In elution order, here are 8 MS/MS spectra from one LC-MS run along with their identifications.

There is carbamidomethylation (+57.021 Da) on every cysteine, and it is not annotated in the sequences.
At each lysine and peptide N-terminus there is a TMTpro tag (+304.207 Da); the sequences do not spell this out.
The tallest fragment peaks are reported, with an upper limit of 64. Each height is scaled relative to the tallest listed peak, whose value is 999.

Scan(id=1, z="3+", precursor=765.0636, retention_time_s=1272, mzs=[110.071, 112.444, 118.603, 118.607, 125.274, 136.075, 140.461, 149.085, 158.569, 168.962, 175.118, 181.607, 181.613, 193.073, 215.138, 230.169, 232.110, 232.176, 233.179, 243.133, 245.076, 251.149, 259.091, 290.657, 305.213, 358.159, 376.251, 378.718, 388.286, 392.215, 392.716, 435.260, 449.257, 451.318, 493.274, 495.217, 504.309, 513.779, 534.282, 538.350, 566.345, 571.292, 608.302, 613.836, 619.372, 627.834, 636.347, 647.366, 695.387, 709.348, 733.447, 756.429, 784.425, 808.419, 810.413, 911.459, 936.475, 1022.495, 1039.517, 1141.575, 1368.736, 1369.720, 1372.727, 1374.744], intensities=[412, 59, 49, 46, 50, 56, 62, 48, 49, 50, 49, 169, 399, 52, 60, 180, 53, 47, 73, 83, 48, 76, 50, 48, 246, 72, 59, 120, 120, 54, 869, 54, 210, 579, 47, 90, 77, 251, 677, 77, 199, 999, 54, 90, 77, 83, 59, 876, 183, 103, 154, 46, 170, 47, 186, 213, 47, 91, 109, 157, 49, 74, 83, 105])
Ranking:
- NDLHLEDIQTDEDK (0.99)
Intensity explained: 70%
Annotation:
- 110.071: imm(H)
- 215.138: int(LE-CO)
- 243.133: int(LE)
- 245.076: int(ED)
- 251.149: int(LH)
- 305.213: whole tag
- 358.159: int(LED)
- 392.716: b4^2+
- 449.257: b5^2+
- 451.318: y1
- 493.274: int(LHLE)
- 495.217: int(HLED)
- 513.779: b6^2+
- 534.282: b2
- 566.345: y2
- 571.292: b7^2+
- 619.372: a3
- 627.834: b8^2+
- 647.366: b3
- 695.387: y3
- 756.429: a4
- 784.425: b4
- 810.413: y4
- 911.459: y5
- 1022.495: y6-NH3
- 1039.517: y6
- 1141.575: b7

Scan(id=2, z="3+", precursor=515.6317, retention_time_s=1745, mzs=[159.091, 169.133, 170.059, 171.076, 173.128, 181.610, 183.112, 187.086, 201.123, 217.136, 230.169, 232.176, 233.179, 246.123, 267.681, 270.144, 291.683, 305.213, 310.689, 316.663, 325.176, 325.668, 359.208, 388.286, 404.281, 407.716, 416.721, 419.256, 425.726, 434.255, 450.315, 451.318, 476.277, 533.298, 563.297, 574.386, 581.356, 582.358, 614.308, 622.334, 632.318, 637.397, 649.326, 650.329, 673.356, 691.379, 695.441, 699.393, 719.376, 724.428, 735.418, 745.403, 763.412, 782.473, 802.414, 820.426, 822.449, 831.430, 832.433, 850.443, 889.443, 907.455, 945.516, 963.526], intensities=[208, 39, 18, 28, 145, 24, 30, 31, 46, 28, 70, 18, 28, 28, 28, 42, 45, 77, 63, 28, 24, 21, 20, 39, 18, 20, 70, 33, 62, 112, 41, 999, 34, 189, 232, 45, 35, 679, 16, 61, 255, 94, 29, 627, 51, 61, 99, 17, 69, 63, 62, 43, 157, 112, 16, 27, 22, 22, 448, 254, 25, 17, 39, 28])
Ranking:
- EESISLMK (0.99)
Intensity explained: 71%
Annotation:
- 173.128: int(SI-CO)
- 183.112: int(SI-H2O)
- 201.123: int(SI)
- 291.683: y2^2+
- 305.213: whole tag
- 434.255: b1
- 451.318: y1
- 563.297: b2
- 582.358: y2
- 622.334: a3
- 632.318: b3-H2O
- 650.329: b3
- 695.441: y3
- 735.418: a4
- 745.403: b4-H2O
- 763.412: b4
- 782.473: y4
- 822.449: a5
- 832.433: b5-H2O
- 850.443: b5
- 945.516: b6-H2O
- 963.526: b6

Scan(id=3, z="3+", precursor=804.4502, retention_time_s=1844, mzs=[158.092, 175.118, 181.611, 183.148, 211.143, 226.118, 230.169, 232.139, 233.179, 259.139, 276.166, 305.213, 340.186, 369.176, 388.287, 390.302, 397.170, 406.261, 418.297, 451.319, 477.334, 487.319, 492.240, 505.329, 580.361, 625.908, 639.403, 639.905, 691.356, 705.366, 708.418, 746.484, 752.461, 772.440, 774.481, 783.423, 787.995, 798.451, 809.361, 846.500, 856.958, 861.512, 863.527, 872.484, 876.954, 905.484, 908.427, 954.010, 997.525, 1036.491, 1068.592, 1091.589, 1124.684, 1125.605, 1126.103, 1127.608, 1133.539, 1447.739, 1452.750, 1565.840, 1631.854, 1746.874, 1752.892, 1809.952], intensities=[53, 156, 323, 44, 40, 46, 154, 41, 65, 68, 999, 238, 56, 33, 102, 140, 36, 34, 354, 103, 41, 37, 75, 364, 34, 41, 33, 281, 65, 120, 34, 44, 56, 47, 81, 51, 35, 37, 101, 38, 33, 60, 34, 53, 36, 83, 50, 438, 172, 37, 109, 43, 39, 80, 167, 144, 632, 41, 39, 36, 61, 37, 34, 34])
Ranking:
- LSPPFKPQVTSETDTR (0.99)
Intensity explained: 67%
Annotation:
- 158.092: y1-NH3
- 175.118: y1
- 226.118: int(PQ)
- 259.139: y2-NH3
- 276.166: y2
- 305.213: whole tag
- 390.302: a1
- 418.297: b1
- 477.334: a2
- 487.319: b2-H2O
- 492.240: y4
- 505.329: b2
- 639.905: b6^2+
- 752.461: b8^2+
- 774.481: int(PPFK)
- 783.423: y11^2+
- 798.451: precursor-H2O^3+
- 809.361: y7
- 846.500: b5
- 856.958: y12^2+
- 905.484: y13^2+
- 908.427: y8
- 954.010: y14^2+
- 997.525: y15^2+
- 1036.491: y9
- 1068.592: b14^2+
- 1133.539: y10
- 1565.840: y11
- 1809.952: y13

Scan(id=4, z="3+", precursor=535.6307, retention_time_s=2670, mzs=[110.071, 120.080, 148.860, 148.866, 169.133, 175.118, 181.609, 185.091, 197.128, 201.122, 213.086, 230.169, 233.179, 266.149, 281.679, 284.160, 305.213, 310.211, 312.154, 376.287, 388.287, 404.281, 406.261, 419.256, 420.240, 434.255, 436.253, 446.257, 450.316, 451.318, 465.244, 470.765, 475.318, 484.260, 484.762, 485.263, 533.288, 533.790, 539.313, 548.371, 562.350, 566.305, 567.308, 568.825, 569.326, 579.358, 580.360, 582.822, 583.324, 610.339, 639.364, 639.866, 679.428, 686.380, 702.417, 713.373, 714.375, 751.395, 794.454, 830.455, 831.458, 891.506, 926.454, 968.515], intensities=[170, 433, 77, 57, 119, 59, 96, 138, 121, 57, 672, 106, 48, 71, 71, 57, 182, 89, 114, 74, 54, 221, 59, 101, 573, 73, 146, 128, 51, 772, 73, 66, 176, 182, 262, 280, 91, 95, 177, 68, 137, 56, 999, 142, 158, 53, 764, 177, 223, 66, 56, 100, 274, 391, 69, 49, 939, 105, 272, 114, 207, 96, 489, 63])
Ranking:
- DFFPDVEK (0.99)
Intensity explained: 61%
Annotation:
- 120.080: imm(F)
- 185.091: int(PD-CO)
- 213.086: int(PD)
- 281.679: y2-H2O^2+
- 305.213: whole tag
- 312.154: int(PDV)
- 420.240: b1
- 446.257: y5^2+
- 451.318: y1
- 539.313: a2
- 562.350: y2-H2O
- 567.308: b2
- 580.360: y2
- 679.428: y3
- 686.380: a3
- 714.375: b3
- 794.454: y4
- 891.506: y5
- 926.454: b5

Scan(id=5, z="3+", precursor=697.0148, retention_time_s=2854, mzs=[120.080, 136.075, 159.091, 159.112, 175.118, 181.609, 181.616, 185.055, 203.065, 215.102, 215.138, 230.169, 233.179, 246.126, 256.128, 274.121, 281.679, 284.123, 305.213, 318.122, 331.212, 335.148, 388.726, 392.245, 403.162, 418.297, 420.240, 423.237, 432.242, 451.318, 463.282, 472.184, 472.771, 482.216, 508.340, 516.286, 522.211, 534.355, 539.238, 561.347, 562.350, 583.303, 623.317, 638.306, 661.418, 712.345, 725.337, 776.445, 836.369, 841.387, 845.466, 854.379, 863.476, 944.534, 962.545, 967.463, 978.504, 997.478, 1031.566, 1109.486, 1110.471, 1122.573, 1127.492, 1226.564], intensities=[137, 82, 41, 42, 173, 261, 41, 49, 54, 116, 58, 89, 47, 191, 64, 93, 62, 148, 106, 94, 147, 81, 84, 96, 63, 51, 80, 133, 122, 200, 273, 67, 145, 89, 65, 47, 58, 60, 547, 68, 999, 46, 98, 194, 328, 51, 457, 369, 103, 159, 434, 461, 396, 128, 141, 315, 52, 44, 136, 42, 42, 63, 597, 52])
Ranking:
- SAVVDSVCLESVGFCR (0.99)
Intensity explained: 73%
Annotation:
- 120.080: imm(F)
- 175.118: y1
- 185.055: int(DS-H2O)
- 203.065: int(DS)
- 215.102: int(VD)
- 246.126: int(CL-CO)
- 274.121: int(CL)
- 305.213: whole tag
- 318.122: y2-NH3
- 335.148: y2
- 392.245: b1
- 403.162: int(CLE)
- 463.282: b2
- 482.216: y3
- 522.211: y4-NH3
- 534.355: a3
- 539.238: y4
- 562.350: b3
- 638.306: y5
- 661.418: b4
- 725.337: y6
- 776.445: b5
- 836.369: y7-H2O
- 845.466: b6-H2O
- 854.379: y7
- 863.476: b6
- 944.534: b7-H2O
- 962.545: b7
- 967.463: y8
- 1109.486: y9-H2O
- 1110.471: y9-NH3
- 1122.573: b8
- 1127.492: y9
- 1226.564: y10

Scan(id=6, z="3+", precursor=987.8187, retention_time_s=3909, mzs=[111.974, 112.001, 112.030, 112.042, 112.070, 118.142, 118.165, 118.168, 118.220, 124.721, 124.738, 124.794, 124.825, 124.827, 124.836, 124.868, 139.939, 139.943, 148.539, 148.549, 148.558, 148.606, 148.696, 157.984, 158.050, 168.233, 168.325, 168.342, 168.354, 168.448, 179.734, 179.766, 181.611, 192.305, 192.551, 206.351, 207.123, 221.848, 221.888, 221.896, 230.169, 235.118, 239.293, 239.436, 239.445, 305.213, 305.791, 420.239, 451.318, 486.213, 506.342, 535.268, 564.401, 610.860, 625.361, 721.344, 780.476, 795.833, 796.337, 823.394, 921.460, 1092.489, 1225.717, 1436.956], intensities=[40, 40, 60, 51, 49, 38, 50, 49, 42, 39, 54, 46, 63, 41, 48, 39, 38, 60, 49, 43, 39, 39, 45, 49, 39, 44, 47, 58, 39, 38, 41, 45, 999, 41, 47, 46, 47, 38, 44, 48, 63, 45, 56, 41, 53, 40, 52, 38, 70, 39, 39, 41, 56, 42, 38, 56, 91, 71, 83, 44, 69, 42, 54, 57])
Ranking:
- DDWTVCPHCDFPALYSELK (0.90)
Intensity explained: 15%
Annotation:
- 305.213: whole tag
- 420.239: b1
- 451.318: y1
- 535.268: b2
- 564.401: y2
- 721.344: b3
- 780.476: y4
- 795.833: b10^2+
- 796.337: b10^2+ isotope
- 921.460: b5

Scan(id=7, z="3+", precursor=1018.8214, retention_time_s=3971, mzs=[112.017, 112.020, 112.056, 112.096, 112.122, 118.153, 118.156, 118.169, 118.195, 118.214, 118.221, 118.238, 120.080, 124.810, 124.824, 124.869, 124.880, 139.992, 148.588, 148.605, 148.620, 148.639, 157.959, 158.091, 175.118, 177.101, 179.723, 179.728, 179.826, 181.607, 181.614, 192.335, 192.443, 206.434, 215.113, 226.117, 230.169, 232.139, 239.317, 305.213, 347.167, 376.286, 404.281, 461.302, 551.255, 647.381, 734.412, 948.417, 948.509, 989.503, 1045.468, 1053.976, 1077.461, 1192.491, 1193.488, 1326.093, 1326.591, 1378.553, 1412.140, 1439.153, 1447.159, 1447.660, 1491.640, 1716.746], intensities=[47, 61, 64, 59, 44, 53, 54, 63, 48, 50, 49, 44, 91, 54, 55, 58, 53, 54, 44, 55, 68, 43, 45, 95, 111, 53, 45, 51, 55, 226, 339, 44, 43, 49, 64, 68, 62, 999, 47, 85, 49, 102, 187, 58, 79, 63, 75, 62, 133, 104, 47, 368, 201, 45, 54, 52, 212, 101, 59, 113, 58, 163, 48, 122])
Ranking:
- VGWSVDFSRPQLGEDEFSYGFDGR (0.99)
Intensity explained: 55%
Annotation:
- 120.080: imm(F)
- 158.091: y1-NH3
- 175.118: y1
- 215.113: y2-NH3
- 226.117: int(PQ)
- 232.139: y2
- 305.213: whole tag
- 347.167: y3
- 376.286: a1
- 404.281: b1
- 461.302: b2
- 551.255: y5
- 647.381: b3
- 734.412: b4
- 948.417: y8
- 948.509: b6
- 989.503: b15^2+
- 1045.468: y18-NH3^2+
- 1053.976: y18^2+
- 1077.461: y9
- 1192.491: y10
- 1193.488: y10 isotope
- 1326.093: y23^2+
- 1378.553: y12
- 1491.640: y13
- 1716.746: y15

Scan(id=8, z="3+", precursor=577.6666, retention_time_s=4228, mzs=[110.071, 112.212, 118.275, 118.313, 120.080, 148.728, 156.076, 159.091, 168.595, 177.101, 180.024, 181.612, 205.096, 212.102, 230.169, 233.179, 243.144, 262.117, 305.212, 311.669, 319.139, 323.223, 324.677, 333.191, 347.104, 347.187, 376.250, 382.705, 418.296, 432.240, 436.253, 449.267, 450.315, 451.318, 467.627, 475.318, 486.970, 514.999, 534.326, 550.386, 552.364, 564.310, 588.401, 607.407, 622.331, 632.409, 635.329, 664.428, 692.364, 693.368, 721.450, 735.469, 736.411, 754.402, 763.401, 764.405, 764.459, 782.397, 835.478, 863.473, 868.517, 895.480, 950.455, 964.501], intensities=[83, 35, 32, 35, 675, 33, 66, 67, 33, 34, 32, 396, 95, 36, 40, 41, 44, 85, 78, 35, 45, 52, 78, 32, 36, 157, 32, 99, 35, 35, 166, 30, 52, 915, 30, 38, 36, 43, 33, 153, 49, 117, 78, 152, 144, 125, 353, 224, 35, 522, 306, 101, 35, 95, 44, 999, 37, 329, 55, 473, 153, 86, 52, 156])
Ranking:
- MWAAVFGGGVK (0.99)
Intensity explained: 61%
Annotation:
- 120.080: imm(F)
- 159.091: imm(W)
- 177.101: int(FG-CO)
- 205.096: int(FG)
- 262.117: int(FGG)
- 305.212: whole tag
- 319.139: int(FGGG)
- 436.253: b1
- 451.318: y1
- 550.386: y2
- 607.407: y3
- 622.331: b2
- 664.428: y4
- 693.368: b3
- 721.450: y5
- 736.411: a4
- 764.405: b4
- 835.478: a5
- 863.473: b5
- 868.517: y6

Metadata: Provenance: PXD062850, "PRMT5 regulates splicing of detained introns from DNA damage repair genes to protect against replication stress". In terms of species, the sample is from Homo sapiens. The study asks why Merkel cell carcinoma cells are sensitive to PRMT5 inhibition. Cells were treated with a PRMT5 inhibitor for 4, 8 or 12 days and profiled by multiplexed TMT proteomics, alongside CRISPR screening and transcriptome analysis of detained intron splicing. The peptides come from proteins digested with trypsin. The measurements used Orbitrap Eclipse as the mass spectrometer and HCD for fragmentation.